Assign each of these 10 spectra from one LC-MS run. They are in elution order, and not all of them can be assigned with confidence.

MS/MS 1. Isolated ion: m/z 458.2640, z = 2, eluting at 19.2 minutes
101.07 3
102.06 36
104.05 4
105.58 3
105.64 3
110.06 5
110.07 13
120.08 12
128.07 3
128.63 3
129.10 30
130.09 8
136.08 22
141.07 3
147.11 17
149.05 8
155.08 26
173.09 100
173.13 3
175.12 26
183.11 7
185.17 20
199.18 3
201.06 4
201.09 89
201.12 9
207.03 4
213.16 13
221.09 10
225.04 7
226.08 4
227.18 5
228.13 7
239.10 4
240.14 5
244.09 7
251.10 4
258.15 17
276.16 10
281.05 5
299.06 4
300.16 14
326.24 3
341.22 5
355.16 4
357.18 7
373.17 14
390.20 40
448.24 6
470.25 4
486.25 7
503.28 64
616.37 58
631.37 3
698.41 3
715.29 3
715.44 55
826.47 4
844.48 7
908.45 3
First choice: AEVILNEK - 99%
Taxon: Saccharomyces cerevisiae
Explained peaks:
173.09  a2+
201.09  b2+
503.28  y4+
616.37  y5+
715.44  y6+
390.20  y3+
102.06  imm E
129.10  y1-H2O+
185.17  int(VI-CO)
147.11  y1+
258.15  y2-H2O+
373.17  y3-NH3+
300.16  b3+
213.16  int(VI)
276.16  y2+
130.09  y1-NH3+
228.13  int(LN)
844.48  y7+
486.25  y4-NH3+
357.18  int(LNE)
244.09  int(NE)
341.22  int(ILN)
227.18  int(IL)
826.47  y7-H2O+
226.08  int(NE-H2O)
199.18  int(IL-CO)
698.41  y6-NH3+

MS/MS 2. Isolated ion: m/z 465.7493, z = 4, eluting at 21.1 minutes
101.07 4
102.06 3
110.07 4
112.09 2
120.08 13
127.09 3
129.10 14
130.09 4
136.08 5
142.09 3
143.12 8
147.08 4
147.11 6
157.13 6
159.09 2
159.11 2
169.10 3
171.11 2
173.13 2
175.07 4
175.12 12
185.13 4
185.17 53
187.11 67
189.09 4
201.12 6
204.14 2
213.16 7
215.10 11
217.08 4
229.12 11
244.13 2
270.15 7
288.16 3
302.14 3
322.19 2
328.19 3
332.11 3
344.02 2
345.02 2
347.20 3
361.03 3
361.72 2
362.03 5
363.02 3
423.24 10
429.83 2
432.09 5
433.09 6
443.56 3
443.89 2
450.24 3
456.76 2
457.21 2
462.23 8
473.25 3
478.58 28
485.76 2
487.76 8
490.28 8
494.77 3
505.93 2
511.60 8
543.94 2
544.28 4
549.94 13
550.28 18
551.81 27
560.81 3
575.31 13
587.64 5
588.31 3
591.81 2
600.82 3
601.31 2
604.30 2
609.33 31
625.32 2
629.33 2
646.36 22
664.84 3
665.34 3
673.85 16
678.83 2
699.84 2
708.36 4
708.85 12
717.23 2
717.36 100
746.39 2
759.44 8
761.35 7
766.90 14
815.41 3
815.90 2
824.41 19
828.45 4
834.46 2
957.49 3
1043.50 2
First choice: VIDVSEDKEAQRPAFR - 99%
Taxon: Saccharomyces cerevisiae
Explained peaks:
717.36  y12++
187.11  int(VS)
185.17  a2+
609.33  y10++
478.58  y12+++
551.81  y9++
824.41  y14++
550.28  y14+++ isotope
673.85  y11++
766.90  y13++
120.08  imm F
549.94  y14+++
175.12  y1+
708.85  y12-NH3++
229.12  int(ID)
215.10  int(DV)
423.24  y7++
487.76  y8++
490.28  y4+
511.60  y13+++
213.16  b2+
201.12  int(ID-CO)
587.64  y15+++
101.07  imm Q
708.36  y12-H2O++
217.08  int(SE)
828.45  y7-NH3+
189.09  int(SE-CO)
102.06  imm E
665.34  y11-H2O++ isotope
328.19  b3+
664.84  y11-H2O++
473.25  y4-NH3+
957.49  y8-NH3+
169.10  int(PA)
600.82  y10-NH3++
815.41  y14-H2O++
332.11  int(SED)
302.14  int(DVS)
112.09  imm R-NH3
625.32  b6-H2O+
815.90  y14-NH3++
244.13  int(DK)
322.19  y2+
159.11  int(VS-CO)

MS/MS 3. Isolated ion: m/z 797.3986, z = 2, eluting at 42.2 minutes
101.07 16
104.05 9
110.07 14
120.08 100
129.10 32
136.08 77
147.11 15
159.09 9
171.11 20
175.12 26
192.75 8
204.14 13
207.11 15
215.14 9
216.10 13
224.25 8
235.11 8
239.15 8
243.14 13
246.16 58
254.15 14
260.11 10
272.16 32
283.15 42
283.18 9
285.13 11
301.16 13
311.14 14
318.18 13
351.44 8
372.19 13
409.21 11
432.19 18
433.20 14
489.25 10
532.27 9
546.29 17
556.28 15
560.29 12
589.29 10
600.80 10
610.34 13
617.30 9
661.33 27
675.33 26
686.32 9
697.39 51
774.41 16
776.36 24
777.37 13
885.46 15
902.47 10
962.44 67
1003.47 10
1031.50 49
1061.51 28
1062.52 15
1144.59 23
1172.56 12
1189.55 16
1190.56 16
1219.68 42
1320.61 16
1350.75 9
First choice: FSNTLEQVELDNGK - 99%
Taxon: Saccharomyces cerevisiae
Explained peaks:
120.08  imm F
1031.50  y9+
129.10  y1-H2O+
675.33  y6+
1144.59  y10+
432.19  b4-H2O+
546.29  y5+
774.41  y7+
101.07  imm Q
147.11  y1+
207.11  a2+
433.20  y4+
318.18  y3+
204.14  y2+
301.16  y3-NH3+
902.47  y8+
235.11  b2+

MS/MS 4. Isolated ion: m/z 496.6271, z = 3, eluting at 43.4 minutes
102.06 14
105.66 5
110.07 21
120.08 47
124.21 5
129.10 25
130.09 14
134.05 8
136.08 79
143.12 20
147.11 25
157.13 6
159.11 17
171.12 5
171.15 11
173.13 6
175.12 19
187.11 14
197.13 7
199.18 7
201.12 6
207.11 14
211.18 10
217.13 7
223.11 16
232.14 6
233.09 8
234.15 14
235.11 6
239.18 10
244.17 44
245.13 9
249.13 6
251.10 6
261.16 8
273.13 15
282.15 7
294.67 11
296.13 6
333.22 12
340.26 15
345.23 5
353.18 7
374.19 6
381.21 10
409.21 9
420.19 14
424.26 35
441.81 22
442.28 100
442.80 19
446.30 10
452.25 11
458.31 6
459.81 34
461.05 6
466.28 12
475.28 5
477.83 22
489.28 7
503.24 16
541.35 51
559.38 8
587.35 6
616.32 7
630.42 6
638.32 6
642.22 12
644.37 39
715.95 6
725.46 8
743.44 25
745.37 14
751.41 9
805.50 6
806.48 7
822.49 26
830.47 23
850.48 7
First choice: VHHEIELALIVSK - 90%
Taxon: Saccharomyces cerevisiae
Explained peaks:
147.11  y1+
129.10  y1-H2O+
110.07  imm H
503.24  b4+
130.09  y1-NH3+
102.06  imm E
234.15  y2+
745.37  b6+
333.22  y3+
446.30  y4+
559.38  y5+
616.32  b5+
630.42  y6+
374.19  b3+

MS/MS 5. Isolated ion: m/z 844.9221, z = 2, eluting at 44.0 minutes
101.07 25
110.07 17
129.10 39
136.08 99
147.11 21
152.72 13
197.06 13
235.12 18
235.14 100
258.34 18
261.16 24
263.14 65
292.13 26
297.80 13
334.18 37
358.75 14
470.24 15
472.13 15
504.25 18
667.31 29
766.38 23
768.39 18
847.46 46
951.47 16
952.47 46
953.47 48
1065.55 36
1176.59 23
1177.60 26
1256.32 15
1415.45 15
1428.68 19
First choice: YVAYQLGQVYDQNK - 99%
Taxon: Saccharomyces cerevisiae
Explained peaks:
235.14  a2+
136.08  imm Y
263.14  b2+
129.10  y1-H2O+
334.18  b3+
667.31  y5+
292.13  int(YQ)
101.07  imm Q
261.16  y2+
766.38  y6+
147.11  y1+
1428.68  b12+
504.25  y4+
951.47  y8+

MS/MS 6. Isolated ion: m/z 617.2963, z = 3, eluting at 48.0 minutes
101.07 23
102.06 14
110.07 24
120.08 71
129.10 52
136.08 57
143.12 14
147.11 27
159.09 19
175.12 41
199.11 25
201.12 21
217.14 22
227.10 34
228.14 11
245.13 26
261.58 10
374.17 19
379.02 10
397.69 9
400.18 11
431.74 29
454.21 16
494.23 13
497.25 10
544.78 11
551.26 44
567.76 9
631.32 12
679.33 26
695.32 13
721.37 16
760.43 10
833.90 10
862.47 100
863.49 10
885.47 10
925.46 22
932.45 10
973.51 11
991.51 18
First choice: DLQHINFGM(ox)VQGMSTR - 80%; or DLQHINFGMVQGM(ox)STR - 10%
Too few site-determining ions to place the modification firmly.
Taxon: Saccharomyces cerevisiae
Explained peaks, assuming the first:
120.08  imm F
551.26  y5+
175.12  y1+
679.33  y6+
110.07  imm H
101.07  imm Q
925.46  b8+
201.12  a2+
454.21  y8-H2O++
721.37  b6+
494.23  b4+

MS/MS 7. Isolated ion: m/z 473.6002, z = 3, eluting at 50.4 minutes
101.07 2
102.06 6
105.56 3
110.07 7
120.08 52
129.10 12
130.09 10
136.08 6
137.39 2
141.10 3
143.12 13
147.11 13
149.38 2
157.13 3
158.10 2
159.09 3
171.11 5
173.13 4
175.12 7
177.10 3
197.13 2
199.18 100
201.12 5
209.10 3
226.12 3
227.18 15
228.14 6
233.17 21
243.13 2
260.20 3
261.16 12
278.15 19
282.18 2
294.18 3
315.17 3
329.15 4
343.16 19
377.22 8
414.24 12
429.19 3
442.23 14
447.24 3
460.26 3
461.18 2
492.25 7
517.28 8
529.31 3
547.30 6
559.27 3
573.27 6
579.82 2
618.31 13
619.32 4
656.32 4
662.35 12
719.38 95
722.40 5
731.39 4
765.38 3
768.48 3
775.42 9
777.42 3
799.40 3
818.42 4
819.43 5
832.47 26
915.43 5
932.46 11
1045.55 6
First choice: IFLINSLGNHYK - 99%
Taxon: Saccharomyces cerevisiae
Explained peaks:
120.08  imm F
233.17  a2+
147.11  y1+
129.10  y1-H2O+
261.16  b2+
932.46  y8+
130.09  y1-NH3+
110.07  imm H
136.08  imm Y
1045.55  y9+
915.43  y8-NH3+
731.39  y6+
818.42  y7+
315.17  int(INS)
447.24  y3+
579.82  y10++
Further peaks fit a co-eluting peptide: LLGGLDVMK, 2+, precursor 473.28. Ions: b2+ 227.18, y2+ 278.15, y3+ 377.22, y4+ 492.25, y7+ 719.38, y8+ 832.47

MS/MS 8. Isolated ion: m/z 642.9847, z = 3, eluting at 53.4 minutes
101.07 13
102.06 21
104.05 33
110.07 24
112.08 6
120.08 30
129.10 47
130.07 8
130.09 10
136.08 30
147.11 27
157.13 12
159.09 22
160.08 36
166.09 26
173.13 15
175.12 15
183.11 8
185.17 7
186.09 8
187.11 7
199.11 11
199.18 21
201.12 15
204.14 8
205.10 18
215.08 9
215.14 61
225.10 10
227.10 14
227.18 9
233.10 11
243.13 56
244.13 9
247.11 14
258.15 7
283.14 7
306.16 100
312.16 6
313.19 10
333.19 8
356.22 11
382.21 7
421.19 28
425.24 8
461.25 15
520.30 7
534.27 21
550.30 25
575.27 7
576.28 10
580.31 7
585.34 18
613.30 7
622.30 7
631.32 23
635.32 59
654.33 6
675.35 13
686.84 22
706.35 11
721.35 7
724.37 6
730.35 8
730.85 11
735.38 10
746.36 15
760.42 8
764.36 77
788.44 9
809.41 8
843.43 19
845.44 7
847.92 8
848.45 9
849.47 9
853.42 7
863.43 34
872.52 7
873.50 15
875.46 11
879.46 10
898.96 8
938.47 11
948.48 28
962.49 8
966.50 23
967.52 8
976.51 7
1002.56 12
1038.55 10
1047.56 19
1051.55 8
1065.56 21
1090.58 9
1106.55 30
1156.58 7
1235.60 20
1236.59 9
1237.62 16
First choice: MTVDDKFNTSLVDWQK - 99%
Taxon: Saccharomyces cerevisiae
Explained peaks:
129.10  y1-H2O+
104.05  imm M
120.08  imm F
147.11  y1+
159.09  imm W
205.10  a2+
1237.62  y10+
461.25  y3+
101.07  imm Q
675.35  y5+
233.10  b2+
875.46  y7+
130.09  y1-NH3+
576.28  y4+
215.08  b2-H2O+
788.44  y6+
847.92  y14++
976.51  y8+
258.15  y2-NH3+

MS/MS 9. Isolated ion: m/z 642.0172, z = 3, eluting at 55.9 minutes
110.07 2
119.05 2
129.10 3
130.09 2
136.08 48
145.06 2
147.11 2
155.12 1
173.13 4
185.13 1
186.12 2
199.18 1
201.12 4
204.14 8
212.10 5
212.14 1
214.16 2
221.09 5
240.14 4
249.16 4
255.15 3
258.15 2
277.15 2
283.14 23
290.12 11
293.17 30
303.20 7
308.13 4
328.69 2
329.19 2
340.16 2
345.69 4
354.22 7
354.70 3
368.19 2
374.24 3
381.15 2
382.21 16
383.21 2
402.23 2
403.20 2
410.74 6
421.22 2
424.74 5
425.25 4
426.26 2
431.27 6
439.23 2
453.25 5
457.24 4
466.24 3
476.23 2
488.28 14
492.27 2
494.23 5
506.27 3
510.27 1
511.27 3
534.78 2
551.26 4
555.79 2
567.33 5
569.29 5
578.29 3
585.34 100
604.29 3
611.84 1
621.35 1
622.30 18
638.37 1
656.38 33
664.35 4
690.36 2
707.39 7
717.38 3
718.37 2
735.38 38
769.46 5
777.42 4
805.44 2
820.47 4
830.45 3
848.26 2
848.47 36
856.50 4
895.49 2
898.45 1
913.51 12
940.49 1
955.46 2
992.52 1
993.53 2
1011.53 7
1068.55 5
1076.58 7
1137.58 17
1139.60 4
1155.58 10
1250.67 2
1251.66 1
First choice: IASRIIDSFAYSSKHTK - 55%; or IASRIDISFAYSSKHTK - 35%
These differ by one swap of neighbours.
Explained peaks, assuming the first:
136.08  imm Y
1137.58  y10-H2O+
1155.58  y10+
1068.55  y9+
769.46  b7+
569.29  y10-H2O++
856.50  b8+
129.10  y1-H2O+
578.29  y10++
130.09  y1-NH3+
534.78  y9++
147.11  y1+
110.07  imm H
368.19  y3-NH3+
185.13  b2+

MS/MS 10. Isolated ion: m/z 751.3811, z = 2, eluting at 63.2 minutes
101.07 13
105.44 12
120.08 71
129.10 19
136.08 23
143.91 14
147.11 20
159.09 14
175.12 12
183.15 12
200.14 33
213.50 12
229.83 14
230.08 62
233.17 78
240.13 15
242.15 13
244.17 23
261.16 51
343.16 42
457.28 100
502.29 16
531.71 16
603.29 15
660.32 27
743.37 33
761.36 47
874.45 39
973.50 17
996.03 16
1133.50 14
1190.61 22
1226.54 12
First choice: DNLWVITGPNMGGK - 99%
Taxon: Saccharomyces cerevisiae
Explained peaks:
230.08  b2+
261.16  y3+
761.36  y8+
343.16  b3+
874.45  y9+
743.37  y8-H2O+
660.32  y7+
147.11  y1+
129.10  y1-H2O+
973.50  y10+
603.29  y6+
159.09  imm W

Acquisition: Sample source (organism): Saccharomyces cerevisiae. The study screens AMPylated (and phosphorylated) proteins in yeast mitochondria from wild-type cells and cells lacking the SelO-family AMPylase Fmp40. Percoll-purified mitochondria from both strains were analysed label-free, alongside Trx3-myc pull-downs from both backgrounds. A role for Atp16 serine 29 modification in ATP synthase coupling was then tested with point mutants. Recorded for this sample: material: mitochondria; genotype: wild type; method: Orbitrap Exploris 480, DDA positive mode. Proteins were proteolysed with trypsin. Ions fragmented via HCD.